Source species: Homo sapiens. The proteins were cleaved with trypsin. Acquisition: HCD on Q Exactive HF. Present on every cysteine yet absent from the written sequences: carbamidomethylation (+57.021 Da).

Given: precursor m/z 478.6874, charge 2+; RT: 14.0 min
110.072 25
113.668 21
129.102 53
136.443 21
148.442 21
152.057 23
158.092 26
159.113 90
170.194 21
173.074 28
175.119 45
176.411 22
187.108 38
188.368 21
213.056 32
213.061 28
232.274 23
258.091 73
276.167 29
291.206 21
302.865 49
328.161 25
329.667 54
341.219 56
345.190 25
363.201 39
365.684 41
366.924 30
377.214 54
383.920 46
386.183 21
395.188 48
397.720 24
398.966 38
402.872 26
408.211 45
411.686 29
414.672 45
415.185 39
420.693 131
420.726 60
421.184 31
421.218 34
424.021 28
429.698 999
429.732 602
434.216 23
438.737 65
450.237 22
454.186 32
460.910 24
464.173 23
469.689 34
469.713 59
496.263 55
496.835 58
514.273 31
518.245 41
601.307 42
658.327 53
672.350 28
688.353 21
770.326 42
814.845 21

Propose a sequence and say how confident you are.
* S[Phospho]MGSHTTR, probability 99%

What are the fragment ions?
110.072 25 imm H
113.668 21 ?
129.102 53 ?
136.443 21 ?
148.442 21 ?
152.057 23 ?
158.092 26 y1-17
159.113 90 ?
170.194 21 ?
173.074 28 ?
175.119 45 y1
176.411 22 ?
187.108 38 ?
188.368 21 ?
213.056 32 ?
213.061 28 ?
232.274 23 ?
258.091 73 b3-98
276.167 29 y2
291.206 21 ?
302.865 49 ?
328.161 25 ?
329.667 54 y6^2
341.219 56 ?
345.190 25 ?
363.201 39 ?
365.684 41 ?
366.924 30 ?
377.214 54 y3
383.920 46 ?
386.183 21 y7-18^2
395.188 48 y7^2
397.720 24 ?
398.966 38 ?
402.872 26 ?
408.211 45 ?
411.686 29 ?
414.672 45 ?
415.185 39 ?
420.693 131 ?
420.726 60 ?
421.184 31 ?
421.218 34 ?
424.021 28 ?
429.698 999 prec-98^2
429.732 602 ?
434.216 23 ?
438.737 65 ?
450.237 22 ?
454.186 32 ?
460.910 24 ?
464.173 23 ?
469.689 34 ?
469.713 59 ?
496.263 55 y4-18
496.835 58 ?
514.273 31 y4
518.245 41 ?
601.307 42 y5
658.327 53 y6
672.350 28 ?
688.353 21 ?
770.326 42 ?
814.845 21 ?

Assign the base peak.
Ion: prec-98^2. m/z: 429.698. Corresponds to the whole peptide after loss of phosphoric acid.

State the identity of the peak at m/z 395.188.
The peak at m/z 395.188 is the ion y7^2, which here means the last 7 residues (MGSHTTR), charge 2+.

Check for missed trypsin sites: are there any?
None were missed.

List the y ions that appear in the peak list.
y1, y2, y3, y4, y5, y6 and y7.